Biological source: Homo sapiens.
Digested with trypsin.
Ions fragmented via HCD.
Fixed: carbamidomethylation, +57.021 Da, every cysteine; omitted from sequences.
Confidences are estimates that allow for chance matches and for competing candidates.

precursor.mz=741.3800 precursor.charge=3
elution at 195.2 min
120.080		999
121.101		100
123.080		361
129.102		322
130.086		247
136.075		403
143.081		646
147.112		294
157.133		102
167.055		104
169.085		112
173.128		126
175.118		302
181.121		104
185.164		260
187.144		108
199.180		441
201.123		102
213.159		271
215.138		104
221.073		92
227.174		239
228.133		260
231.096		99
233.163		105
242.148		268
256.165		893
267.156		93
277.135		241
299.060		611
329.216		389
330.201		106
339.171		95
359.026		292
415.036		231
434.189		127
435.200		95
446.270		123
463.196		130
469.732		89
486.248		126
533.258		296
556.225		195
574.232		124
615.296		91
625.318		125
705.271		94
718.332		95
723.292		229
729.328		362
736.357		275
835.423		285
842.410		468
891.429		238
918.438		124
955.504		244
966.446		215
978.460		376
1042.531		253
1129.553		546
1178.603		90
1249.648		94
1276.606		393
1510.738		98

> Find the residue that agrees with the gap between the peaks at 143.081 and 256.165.
Gap 113.084: leucine or isoleucine (L/I), residue mass 113.084.

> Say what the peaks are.
147.112 y1 +K, 486.248 y4 +MAH, 615.296 y5 +E, 729.328 y6 +N, 842.410 y7 +L, 955.504 y8 +L, 1042.531 y9 +S, 1129.553 y10 +S, 1510.738 y13 +SFF, 143.081 b1 +(carb)-V, 256.165 b2 +L, 129.102 y1-H2O, 130.086 y1-NH3, 918.438 y16-H2O(2+), 120.080 immonium F

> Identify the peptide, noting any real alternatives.
(carb)-VLLQNTSFFSSLLNEMAHK (confidence 0.99)

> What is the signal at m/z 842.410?
m/z: 842.410 | Ion: y7 | Description: the last 7 residues (LNEMAHK), charge 1+